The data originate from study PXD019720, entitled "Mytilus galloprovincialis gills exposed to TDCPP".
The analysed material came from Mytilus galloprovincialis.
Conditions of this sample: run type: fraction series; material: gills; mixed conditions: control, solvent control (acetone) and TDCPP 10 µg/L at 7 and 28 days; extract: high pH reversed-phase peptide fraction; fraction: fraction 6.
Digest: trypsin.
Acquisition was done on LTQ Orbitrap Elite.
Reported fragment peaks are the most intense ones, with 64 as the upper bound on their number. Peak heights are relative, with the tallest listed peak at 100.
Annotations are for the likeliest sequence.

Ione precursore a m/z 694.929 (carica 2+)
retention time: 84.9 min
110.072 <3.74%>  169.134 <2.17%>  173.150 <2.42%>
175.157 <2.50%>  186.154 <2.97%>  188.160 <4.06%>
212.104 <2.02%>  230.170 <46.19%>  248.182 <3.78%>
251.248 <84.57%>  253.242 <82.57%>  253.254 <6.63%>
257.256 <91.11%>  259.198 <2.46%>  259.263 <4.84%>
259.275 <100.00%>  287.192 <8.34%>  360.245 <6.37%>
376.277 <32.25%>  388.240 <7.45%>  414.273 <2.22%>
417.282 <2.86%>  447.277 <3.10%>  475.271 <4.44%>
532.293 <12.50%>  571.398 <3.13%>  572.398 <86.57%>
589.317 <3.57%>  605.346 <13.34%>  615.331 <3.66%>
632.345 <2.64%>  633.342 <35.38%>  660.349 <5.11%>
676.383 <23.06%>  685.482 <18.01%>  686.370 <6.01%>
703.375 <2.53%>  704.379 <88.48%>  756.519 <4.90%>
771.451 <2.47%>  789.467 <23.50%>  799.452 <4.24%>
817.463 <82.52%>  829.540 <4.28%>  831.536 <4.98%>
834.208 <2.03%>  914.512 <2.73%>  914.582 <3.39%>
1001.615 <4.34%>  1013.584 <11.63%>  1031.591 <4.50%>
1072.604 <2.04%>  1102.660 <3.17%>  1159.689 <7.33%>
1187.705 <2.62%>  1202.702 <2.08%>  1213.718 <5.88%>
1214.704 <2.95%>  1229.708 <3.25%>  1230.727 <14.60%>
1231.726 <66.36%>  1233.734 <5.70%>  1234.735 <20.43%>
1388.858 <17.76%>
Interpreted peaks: {"y(1) +K[TMT6plex]": 376.277, "y(3) +PV": 572.398, "y(4) +L": 685.482, "y(5) +A": 756.519, "y(7) +GT": 914.582, "y(8) +S": 1001.615, "y(9) +T": 1102.660, "b(1) +[TMT6plex]-G": 287.192, "b(2) +T": 388.240, "b(3) +S": 475.271, "b(4) +G": 532.293, "b(5) +T": 633.342, "b(6) +A": 704.379, "b(7) +L": 817.463, "b(8) +P": 914.512, "b(9) +V": 1013.584, "b(5)-H2O": 615.331, "b(6)-H2O": 686.370, "b(7)-H2O": 799.452, "a(1)": 259.198, "a(2)": 360.245, "a(3)": 447.277, "a(5)": 605.346, "a(6)": 676.383, "a(7)": 789.467, "precursor": 1388.858, "intact tag": 230.170}
Likeliest peptide: [TMT6plex]-GTSGTALPVK[TMT6plex]
Chance of being right: 0.99
Modified residues: a TMT 6/10/11-plex tag on the N-terminus and a TMT 6/10/11-plex tag on K10
Elemental formula: C56[13C]8H111N13[15N]2O18
Intensity explained: 50%
Backbone bonds with an ion: 9 of 9
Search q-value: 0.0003
Neutral mass: 1387.843 Da
Order not shown by the fragments: none